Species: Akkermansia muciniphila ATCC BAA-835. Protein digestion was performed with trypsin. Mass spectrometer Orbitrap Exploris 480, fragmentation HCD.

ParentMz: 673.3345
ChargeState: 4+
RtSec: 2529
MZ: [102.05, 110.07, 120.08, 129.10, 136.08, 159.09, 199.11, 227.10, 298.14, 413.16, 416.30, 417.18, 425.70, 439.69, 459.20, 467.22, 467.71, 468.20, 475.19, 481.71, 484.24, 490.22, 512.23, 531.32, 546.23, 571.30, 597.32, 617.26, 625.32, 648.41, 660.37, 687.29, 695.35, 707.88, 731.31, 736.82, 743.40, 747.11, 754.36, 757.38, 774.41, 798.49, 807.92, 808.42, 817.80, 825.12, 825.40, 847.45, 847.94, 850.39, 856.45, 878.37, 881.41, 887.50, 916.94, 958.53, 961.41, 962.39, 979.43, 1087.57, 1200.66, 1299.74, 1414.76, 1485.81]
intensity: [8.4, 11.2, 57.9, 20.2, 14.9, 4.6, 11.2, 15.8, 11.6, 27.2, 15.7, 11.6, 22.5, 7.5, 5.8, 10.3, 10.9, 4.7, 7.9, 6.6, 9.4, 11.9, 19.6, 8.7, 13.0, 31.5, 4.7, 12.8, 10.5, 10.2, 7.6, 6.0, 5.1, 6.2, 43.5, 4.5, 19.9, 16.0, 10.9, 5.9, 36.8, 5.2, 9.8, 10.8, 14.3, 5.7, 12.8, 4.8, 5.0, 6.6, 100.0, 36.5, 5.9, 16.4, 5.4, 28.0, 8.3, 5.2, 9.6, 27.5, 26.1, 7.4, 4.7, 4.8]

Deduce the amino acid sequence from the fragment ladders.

For precursor m/z 673.3345 and charge 4+: neutral mass 2689.309 Da.

y series, read from the C-terminus, starting from water plus a proton (19.018):
y(n) 416.30: +397.28 = a stretch that the mass alone does not identify
y(n) 531.32: +115.02 = D
y(n) 660.37: +129.05 = E
y(n) 774.41: +114.04 = N
y(n) 887.50: +113.09 = L/I
y(n) 958.53: +71.03 = A
y(n) 1087.57: +129.04 = E
y(n) 1200.66: +113.09 = L/I
y(n) 1299.74: +99.08 = V
y(n) 1414.76: +115.02 = D
y(n) 1485.81: +71.05 = A
Mass difference, last y ion to MH+: 1204.51 = a stretch that the mass alone does not identify

b ions, from the N-terminus, starting at a proton (1.007):
b(n) 475.19: +474.18 = a stretch that the mass alone does not identify
b(n) 546.23: +71.04 = A
b(n) 617.26: +71.03 = A
b(n) 731.31: +114.05 = N
b(n) 878.37: +147.06 = F
b(n) 979.43: +101.06 = T

Given the precursor mass, the b ion at 979.43 and the y ion at 1485.81 break bonds that are 226.08 apart: tentatively E + P, order unknown

That gives <gap 474.18>AANFT<gap 226.08>ADVLEALNED<gap 397.28>; these steps do not settle the rest. L is written for L/I.

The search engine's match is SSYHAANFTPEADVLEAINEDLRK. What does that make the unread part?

474.18 = SSYH (calculated 474.186)
226.08 = PE (calculated 226.095)
397.28 = LRK (calculated 397.280)
The peptide's calculated mass is 2689.298 Da.

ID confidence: very strong
Peak labels: 102.05 = E immonium; 110.07 = H immonium; 120.08 = F immonium; 129.10 = y1-H2O; 136.08 = Y immonium; 199.11 = int TP; 227.10 = int PE; 298.14 = int PEA; 413.16 = int PEAD; 416.30 = y3; 439.69 = b8++; 459.20 = int SYHA; 475.19 = b4; 481.71 = b9-NH3++; 490.22 = b9++; 512.23 = int PEADV; 531.32 = y4; 546.23 = b5; 571.30 = y15+++; 617.26 = b6; 625.32 = int PEADVL; 660.37 = y5; 687.29 = b13-H2O++; 707.88 = y12++; 731.31 = b7; 736.82 = b14-H2O++; 743.40 = y13++; 757.38 = y6-NH3; 774.41 = y6; 807.92 = y14++; 808.42 = y14++ isotope; 847.45 = y15-H2O++; 847.94 = y15-NH3++; 850.39 = a8; 856.45 = y15++; 878.37 = b8; 887.50 = y7; 958.53 = y8; 961.41 = b9-H2O; 962.39 = b9-NH3; 979.43 = b9; 1087.57 = y9; 1200.66 = y10; 1299.74 = y11; 1414.76 = y12; 1485.81 = y13